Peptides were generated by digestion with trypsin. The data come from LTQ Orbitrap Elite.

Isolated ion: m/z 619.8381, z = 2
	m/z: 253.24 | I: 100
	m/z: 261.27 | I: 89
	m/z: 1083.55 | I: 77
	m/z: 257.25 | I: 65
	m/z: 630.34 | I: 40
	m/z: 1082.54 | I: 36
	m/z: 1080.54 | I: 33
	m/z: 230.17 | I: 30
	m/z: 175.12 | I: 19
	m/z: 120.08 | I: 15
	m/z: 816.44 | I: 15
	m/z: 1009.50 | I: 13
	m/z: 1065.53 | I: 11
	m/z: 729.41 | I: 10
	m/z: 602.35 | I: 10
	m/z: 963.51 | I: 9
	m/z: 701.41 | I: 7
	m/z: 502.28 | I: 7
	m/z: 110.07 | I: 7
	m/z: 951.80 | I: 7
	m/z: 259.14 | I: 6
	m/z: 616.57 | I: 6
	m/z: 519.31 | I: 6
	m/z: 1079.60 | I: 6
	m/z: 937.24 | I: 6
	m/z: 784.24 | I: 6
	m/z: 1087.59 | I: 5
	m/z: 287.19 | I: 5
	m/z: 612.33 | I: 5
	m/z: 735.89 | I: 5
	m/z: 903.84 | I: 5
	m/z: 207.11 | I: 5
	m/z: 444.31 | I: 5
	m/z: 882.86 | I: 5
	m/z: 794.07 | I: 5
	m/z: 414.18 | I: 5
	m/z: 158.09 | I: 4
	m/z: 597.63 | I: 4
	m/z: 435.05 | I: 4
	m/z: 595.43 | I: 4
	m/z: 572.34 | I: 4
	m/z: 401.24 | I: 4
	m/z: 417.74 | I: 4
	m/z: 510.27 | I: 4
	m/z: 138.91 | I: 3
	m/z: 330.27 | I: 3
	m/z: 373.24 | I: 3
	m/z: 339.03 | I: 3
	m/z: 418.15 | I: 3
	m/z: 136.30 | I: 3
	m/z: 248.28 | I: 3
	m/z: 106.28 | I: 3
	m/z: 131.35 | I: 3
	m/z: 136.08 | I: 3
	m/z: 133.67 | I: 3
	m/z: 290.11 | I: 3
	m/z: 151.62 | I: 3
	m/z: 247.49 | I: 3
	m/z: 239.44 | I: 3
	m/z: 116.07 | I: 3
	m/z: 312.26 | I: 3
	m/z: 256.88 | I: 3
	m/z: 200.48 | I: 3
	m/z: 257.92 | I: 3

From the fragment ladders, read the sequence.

The uncharged mass of the precursor at m/z 619.8381 (2+) is 1237.662 Da.

Starting from a proton (1.007), the b series reads from the N-terminus:
b1 287.19: +286.18 = G with the terminal +229.16
b2 401.24: +114.05 = N
b3 502.28: +101.04 = T
b4 630.34: +128.06 = Q
b5 729.41: +99.07 = V
b6 816.44: +87.03 = S
b7 963.51: +147.07 = F
End of the b ladder to MH+ - H2O: 257.15 = perhaps R + T (order unknown)

That gives [TMT6plex]-GNTQVSF(257.15 Da); these steps do not settle the rest.

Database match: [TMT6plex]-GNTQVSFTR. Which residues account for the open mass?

Gap 257.15 -> TR (257.149)
Whole peptide: calculated 1237.662 Da, measured 1237.662.

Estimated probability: 0.99
Peaks accounted for: y1+ = 175.12; y4+ = 510.27; b1+ = 287.19; b2+ = 401.24; b3+ = 502.28; b4+ = 630.34; b5+ = 729.41; b6+ = 816.44; b7+ = 963.51; y1-NH3+ = 158.09; y2-NH3+ = 259.14; b4-H2O+ = 612.33; a2+ = 373.24; a4+ = 602.35; a5+ = 701.41; imm. F = 120.08; cleaved tag = 230.17